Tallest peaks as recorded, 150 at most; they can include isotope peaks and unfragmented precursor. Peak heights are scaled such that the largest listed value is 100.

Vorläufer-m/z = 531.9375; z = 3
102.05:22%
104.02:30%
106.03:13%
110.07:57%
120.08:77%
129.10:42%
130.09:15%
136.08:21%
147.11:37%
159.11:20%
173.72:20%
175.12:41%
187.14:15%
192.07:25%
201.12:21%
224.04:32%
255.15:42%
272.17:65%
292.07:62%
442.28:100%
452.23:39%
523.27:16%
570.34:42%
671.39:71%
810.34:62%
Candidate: HTGGVAGDDITQGLPR
ID confidence: 99%
Mods: none
Formula: C66H108N22O24
Calculated monoisotopic mass: 1592.7907 Da
Precursor error: -0.0 ppm
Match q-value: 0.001
Specificity: one end was not made by the enzyme
Order not fixed by the main ion series: H1-V5, G7-D9, G13-L14
What each peak is:
110.07	immonium H
175.12	y1
255.15	y2-NH3
272.17	y2
442.28	y4
452.23	b5
523.27	b6
570.34	y5
671.39	y6
810.34	b9

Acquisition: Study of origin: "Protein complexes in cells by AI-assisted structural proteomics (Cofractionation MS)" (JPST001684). This one is from Bacillus subtilis subsp. subtilis str. 168. Enzymatic digestion was performed using trypsin. Instrument: Q Exactive.